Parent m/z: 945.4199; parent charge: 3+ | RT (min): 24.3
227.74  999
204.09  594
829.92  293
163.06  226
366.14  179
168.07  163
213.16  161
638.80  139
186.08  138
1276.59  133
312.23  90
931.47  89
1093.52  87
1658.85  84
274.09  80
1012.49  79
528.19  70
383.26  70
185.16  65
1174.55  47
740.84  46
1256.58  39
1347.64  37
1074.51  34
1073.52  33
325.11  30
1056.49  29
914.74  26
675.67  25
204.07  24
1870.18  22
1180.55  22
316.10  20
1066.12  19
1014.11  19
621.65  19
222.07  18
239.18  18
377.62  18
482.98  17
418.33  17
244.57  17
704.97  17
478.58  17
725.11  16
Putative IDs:
* VLVAPPSEEAN[+1378.4757]TTK	high, 90%
Mass error: +0.2 ppm
Share of listed intensity explained: 52%
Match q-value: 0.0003
Observed mass: 2833.238 Da
Residues whose order the peaks leave open: V1-L2, P5-K14
What each peak is:
* 168.07 = HexNAc-2H2O oxonium
* 185.16 = a2
* 186.08 = HexNAc-H2O oxonium
* 204.09 = HexNAc oxonium
* 213.16 = b2
* 312.23 = b3
* 366.14 = HexHexNAc oxonium
* 383.26 = b4
* 528.19 = Hex2HexNAc oxonium
* 829.92 = Y1++
* 931.47 = Y2++
* 1012.49 = Y3++
* 1056.49 = y10-NH3
* 1073.52 = y10
* 1093.52 = Y4++
* 1174.55 = Y5++
* 1658.85 = Y1

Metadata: The digest was prepared with trypsin. Fragmentation = HCD.